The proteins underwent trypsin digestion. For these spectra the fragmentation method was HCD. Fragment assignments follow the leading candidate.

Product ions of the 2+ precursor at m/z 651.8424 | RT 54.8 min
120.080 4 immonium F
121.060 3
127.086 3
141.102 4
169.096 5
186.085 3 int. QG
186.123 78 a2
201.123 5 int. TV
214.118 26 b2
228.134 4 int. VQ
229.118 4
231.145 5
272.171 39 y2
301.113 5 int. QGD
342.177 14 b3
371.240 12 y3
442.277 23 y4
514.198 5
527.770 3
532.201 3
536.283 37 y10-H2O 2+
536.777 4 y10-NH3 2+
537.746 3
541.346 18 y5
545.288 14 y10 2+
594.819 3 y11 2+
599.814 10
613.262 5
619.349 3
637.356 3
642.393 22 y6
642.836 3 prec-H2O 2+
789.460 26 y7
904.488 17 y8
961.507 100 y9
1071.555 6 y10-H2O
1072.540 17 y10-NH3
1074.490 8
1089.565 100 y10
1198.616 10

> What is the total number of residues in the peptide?
12 residues.

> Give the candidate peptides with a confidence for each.
NVQGDFTVAVPR
Estimated probability: 0.99

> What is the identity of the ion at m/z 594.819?
The ion y11 2+ accounts for m/z 594.819: the last 11 residues (VQGDFTVAVPR), charge 2+.